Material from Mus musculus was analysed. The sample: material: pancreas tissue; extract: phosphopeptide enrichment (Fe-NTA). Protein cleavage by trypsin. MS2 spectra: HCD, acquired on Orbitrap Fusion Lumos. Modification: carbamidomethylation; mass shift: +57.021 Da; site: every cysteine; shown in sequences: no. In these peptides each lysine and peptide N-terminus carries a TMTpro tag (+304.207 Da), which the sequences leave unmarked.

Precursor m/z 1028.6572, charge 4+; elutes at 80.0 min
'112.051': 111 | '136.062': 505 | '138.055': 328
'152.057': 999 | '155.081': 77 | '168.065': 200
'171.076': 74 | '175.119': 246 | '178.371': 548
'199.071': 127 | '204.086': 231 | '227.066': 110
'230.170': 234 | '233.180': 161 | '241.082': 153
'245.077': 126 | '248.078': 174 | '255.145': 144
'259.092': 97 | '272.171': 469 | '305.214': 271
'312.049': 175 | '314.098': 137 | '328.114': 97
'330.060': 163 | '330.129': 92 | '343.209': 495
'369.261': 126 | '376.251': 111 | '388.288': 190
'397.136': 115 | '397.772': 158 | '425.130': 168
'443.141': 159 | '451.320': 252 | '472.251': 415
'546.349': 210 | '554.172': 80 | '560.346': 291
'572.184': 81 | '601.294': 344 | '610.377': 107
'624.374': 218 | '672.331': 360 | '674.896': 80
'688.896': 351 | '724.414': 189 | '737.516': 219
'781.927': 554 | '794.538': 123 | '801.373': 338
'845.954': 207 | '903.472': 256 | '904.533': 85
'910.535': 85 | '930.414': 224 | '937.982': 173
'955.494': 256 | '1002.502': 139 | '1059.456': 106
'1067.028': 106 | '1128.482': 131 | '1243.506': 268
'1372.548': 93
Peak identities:
175.119	y1
272.171	y2
343.209	y3
472.251	y4
601.294	y5
672.331	y6
801.373	y7
930.414	y8
1059.456	y9
737.516	b1
369.261	b1++
794.538	b2
397.772	b2++
560.346	b5++
624.374	b6++
688.896	b7++
724.414	b8++
781.927	b9++
845.954	b10++
903.472	b11++
255.145	y2-NH3
1128.482	y10-H3PO4
1243.506	y11-H3PO4
1372.548	y12-H3PO4
937.982	b12-H3PO4++
1002.502	b13-H3PO4++
1067.028	b14-H3PO4++
155.081	GP internal
227.066	ED-H2O internal
241.082	EE-H2O internal
245.077	ED internal
259.092	EE internal
330.129	EEA internal
305.214	intact tag
ID: KGPPMQEADQDS[+79.9663]EEDS[+79.9663]EEDS[+79.9663]EEEAEEAPR
How sure: almost certain
Chemical formula: C144[13C]14H248N37[15N]4O78P3S
Error: +0.3 ppm
Bond coverage: 18 of 28
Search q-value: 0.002
Measured neutral mass: 4110.600 Da
Stretches of unproven order: P3-M5, S12-S20